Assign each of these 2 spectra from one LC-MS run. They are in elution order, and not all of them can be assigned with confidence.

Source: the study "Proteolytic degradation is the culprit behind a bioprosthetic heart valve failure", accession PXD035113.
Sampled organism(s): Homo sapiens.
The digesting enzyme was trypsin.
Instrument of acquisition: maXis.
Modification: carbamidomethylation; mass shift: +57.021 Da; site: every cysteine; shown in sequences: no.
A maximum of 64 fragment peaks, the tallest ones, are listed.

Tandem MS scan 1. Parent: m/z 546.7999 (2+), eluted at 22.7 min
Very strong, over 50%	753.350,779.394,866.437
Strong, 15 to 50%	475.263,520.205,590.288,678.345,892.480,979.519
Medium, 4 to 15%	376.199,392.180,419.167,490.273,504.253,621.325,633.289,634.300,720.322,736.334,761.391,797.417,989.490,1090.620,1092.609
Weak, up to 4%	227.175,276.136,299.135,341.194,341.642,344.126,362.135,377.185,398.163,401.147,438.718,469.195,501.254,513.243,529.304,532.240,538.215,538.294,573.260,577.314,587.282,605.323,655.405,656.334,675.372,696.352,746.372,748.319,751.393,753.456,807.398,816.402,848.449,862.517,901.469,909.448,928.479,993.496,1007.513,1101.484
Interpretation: unknown
Measured neutral mass: 1091.585 Da

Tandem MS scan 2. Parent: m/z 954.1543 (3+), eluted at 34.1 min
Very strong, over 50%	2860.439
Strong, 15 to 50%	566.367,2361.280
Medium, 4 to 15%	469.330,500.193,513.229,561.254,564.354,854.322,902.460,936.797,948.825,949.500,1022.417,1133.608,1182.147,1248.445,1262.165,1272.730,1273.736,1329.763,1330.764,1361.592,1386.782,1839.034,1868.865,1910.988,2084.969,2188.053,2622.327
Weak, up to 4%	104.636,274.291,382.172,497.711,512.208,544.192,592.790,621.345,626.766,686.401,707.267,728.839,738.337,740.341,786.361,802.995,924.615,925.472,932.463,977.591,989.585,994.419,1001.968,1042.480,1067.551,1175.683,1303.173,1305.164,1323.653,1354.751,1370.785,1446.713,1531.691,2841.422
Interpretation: no reliable match
Measured neutral mass: 2859.441 Da